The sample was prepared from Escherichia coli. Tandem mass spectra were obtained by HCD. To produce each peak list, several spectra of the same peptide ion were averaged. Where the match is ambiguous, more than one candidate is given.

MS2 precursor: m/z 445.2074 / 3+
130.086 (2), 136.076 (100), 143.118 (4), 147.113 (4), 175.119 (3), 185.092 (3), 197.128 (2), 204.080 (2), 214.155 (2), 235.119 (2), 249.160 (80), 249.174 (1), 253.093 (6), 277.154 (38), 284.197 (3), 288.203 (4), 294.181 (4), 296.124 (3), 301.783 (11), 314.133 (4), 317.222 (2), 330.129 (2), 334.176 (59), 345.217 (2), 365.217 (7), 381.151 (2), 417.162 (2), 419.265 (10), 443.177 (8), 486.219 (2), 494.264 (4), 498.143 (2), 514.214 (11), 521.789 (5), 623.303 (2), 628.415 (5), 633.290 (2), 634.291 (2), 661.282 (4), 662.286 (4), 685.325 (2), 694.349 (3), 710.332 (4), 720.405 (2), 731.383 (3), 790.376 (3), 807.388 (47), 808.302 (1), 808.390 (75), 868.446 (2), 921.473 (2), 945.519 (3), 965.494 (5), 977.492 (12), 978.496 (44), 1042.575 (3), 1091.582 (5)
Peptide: YLGLPS[+79.9663]EEAFK
Conf.: good, 85%
Other contenders: Y[+79.9663]LGLPSEEAFK - speculative, 15%
The site of the modification is ambiguous.
PTMs: phosphorylation on S6
Formula: C59H89N12O21P
Theoretical neutral mass: 1332.6003 Da
Share of listed intensity explained: 48%
Protein match: Thioredoxin reductase (trxB, P0A9P4)
Organism: Escherichia coli
Order taken from the database: Y1-L2, L4-S6
What each peak is (best match):
  130.09 y1-NH3
  136.08 imm. Y
  147.11 y1
  249.16 a2
  277.15 b2
  284.20 internal LGL
  294.18 y2
  330.13 internal EEA
  334.18 b3
  365.22 y3
  494.26 y4
  623.30 y5